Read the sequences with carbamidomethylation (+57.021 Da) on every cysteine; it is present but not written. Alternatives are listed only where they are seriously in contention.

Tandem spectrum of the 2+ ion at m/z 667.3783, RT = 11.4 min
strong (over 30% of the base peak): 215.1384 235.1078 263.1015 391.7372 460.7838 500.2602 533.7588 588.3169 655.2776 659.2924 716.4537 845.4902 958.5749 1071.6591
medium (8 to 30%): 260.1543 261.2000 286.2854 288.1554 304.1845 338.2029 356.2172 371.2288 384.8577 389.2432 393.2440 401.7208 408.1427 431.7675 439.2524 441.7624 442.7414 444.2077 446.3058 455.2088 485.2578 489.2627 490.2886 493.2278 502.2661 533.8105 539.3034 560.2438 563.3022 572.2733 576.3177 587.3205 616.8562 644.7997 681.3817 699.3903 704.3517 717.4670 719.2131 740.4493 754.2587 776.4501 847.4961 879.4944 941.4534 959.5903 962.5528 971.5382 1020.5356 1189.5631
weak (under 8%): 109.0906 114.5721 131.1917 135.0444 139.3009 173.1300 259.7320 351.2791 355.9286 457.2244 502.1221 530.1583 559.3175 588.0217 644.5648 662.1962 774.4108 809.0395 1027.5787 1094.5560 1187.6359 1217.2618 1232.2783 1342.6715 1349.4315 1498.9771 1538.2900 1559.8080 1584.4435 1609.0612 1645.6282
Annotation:
a(2) 235.1078
b(2) 263.1015
internal IIE-H2O 338.2029
internal IIE 356.2172
y(3)-H2O 371.2288
y(3) 389.2432
b(4) 489.2627
y(4) 490.2886
y(6) 716.4537
y(7) 845.4902
y(8) 958.5749
y(9) 1071.6591
b(10) 1187.6359
Plausible peptides:
#1 DFIIEILTELK	very high
Molecular formula: C63H104N12O19
Share of listed intensity explained: 30%
Protein match: Beta-xylanase (Cthe_1838, A3DGI0)
Protein's organism: Acetivibrio thermocellus
Precursor neutral mass: 1332.742 Da
Peptide ends: one end was not made by the enzyme
Stretches of unproven order: D1-F2, E9-L10

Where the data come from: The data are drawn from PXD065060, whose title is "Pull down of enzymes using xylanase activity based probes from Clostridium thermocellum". Source species: Acetivibrio thermocellus DSM 2360. Conditions of this sample: strain: DSM 2360; material: secretome; medium: MTC medium with cellobiose. The digestion used trypsin. Mass spectrometer used: timsTOF HT.